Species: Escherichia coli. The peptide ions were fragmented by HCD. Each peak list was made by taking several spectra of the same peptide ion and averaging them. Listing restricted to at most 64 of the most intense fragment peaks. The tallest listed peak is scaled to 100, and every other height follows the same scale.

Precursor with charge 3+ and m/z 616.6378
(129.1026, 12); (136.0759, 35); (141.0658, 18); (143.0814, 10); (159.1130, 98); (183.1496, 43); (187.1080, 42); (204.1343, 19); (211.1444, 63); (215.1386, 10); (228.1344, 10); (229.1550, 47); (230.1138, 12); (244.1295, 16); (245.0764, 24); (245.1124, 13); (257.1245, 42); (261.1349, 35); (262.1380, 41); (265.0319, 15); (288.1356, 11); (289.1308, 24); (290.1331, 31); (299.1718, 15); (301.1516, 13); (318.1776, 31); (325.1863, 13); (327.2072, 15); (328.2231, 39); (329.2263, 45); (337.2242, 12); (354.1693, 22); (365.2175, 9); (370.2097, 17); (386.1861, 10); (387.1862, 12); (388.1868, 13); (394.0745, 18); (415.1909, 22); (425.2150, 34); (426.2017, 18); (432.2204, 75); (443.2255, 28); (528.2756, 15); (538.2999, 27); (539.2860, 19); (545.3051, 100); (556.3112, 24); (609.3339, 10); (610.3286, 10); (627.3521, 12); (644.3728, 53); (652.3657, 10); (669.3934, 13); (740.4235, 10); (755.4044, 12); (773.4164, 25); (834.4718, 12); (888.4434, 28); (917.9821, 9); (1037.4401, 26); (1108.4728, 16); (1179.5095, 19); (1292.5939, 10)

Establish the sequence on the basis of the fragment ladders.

Neutral mass 1846.892 Da (precursor m/z 616.6378, 3+).

The y ladder begins at 19.018 (water plus a proton) and is read from the C-terminus:
y2 204.1343: +185.1165 = a gap that could be G + K
y3 318.1776: +114.0433 = N
y4 432.2204: +114.0428 = N
y5 545.3051: +113.0847 = L/I
y6 644.3728: +99.0677 = V
y7 773.4164: +129.0436 = E
y8 888.4434: +115.0270 = D
y9 1037.4401: +148.9967 = C(+45.99)
y10 1108.4728: +71.0327 = A
y11 1179.5095: +71.0367 = A
y12 1292.5939: +113.0844 = L/I
From the final y ion to the full peptide (MH+): 555.30 = an unresolved gap

b series (read from the N-terminus; start 1.007, a proton):
b2 187.1080: +186.1007 = a gap that could be S + V
b(n) 443.2255: +256.1175 = perhaps Q + Q
b(n) 556.3112: +113.0857 = L/I
b(n) 669.3934: +113.0822 = L/I
b(n) 740.4235: +71.0301 = A

What the steps support is [gap 186.1007][gap 256.1175]LLAAC[Methylthio]DEVLNN[gap 185.1165]; they leave the rest open. Mass does not tell L from I, so L stands for either.

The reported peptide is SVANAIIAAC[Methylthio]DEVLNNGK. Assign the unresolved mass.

SV weighs 186.100, for the gap of 186.1007.
ANA weighs 256.117, for the gap of 256.1175.
GK weighs 185.116, for the gap of 185.1165.
The whole peptide comes to 1846.892 Da, against 1846.892 measured.

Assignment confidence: 99%
Matched peaks: {"y1-H2O": 129.1026, "internal AA": 143.0814, "a2": 159.1130, "b2": 187.1080, "y2": 204.1343, "internal LN": 228.1344, "internal DE": 245.0764, "internal ANA": 257.1245, "internal C[Methylthio]D": 265.0319, "internal NAI": 299.1718, "y3-NH3": 301.1516, "y3": 318.1776, "internal VLN": 327.2072, "internal ANAI": 370.2097, "internal C[Methylthio]DE": 394.0745, "y4-NH3": 415.1909, "b5-H2O": 425.2150, "b5-NH3": 426.2017, "y4": 432.2204, "b5": 443.2255, "y5-NH3": 528.2756, "b6-H2O": 538.2999, "b6-NH3": 539.2860, "y5": 545.3051, "b6": 556.3112, "y6-NH3": 627.3521, "y6": 644.3728, "b7-NH3": 652.3657, "b7": 669.3934, "b8": 740.4235, "y7-H2O": 755.4044, "y7": 773.4164, "y8": 888.4434, "y9": 1037.4401, "y10": 1108.4728, "y11": 1179.5095, "y12": 1292.5939}